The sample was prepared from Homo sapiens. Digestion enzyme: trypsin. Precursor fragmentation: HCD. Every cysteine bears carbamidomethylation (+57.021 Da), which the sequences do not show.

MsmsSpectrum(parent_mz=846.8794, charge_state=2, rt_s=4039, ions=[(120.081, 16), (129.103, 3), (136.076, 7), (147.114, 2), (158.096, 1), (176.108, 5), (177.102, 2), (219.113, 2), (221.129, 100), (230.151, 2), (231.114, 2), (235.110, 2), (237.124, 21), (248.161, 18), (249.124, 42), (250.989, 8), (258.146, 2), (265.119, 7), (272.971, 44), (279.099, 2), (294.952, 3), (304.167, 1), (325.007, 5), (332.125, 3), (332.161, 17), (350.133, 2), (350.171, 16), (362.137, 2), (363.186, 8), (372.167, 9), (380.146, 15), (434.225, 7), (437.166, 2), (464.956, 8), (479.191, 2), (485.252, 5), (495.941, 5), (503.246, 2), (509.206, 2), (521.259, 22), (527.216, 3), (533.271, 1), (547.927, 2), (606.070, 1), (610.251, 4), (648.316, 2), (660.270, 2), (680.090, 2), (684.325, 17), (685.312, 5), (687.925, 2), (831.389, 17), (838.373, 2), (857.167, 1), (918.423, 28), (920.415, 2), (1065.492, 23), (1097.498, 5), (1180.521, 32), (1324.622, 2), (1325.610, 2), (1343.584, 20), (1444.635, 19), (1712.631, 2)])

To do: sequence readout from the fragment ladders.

The precursor m/z of 846.8794 at charge 2+ translates to a neutral mass of 1691.744 Da.

y series, C-terminal end first, starting from the mass of water plus a proton (19.018):
y1 147.114: +128.096 = K
y2 248.161: +101.047 = T
y3 363.186: +115.025 = D
y4 434.225: +71.039 = A
y5 521.259: +87.034 = S
y6 684.325: +163.066 = Y
y7 831.389: +147.064 = F
y8 918.423: +87.034 = S
y9 1065.492: +147.069 = F
y10 1180.521: +115.029 = D
y11 1343.584: +163.063 = Y
y12 1444.635: +101.051 = T
End of the y ladder to MH+: 248.12 = a gap (could be F + T, in either order)

Stepping through the b ions from the N-terminus, beginning from a proton (1.007):
b2 249.124: +248.117 = a gap (could be F + T, in either order)
b3 350.171: +101.047 = T

So far the sequence reads <gap 248.117>TYDFSFYSADTK, with masses in place of the unread parts.

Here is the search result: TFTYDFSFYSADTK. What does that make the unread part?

TF weighs 248.116, for the gap of 248.117.
Whole peptide: calculated 1691.736 Da, measured 1691.744.

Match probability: 99%
Ion assignments: 147.114 y1 +K, 248.161 y2 +T, 363.186 y3 +D, 434.225 y4 +A, 521.259 y5 +S, 684.325 y6 +Y, 831.389 y7 +F, 918.423 y8 +S, 1065.492 y9 +F, 1180.521 y10 +D, 1343.584 y11 +Y, 1444.635 y12 +T, 249.124 b2 +TF, 350.171 b3 +T, 129.103 y1-18, 230.151 y2-18, 503.246 y5-18, 231.114 b2-18, 332.161 b3-18, 610.251 b5-18, 221.129 a2, 838.373 p-17^2, 235.110 int. FS, 237.124 int. TY-28, 265.119 int. TY, 279.099 int. YD, 332.125 int. DFS-18, 350.133 int. DFS, 362.137 int. TYD-18, 380.146 int. TYD, 437.166 int. YSAD, 527.216 int. FTYD, 120.081 Imm-F, 136.076 Imm-Y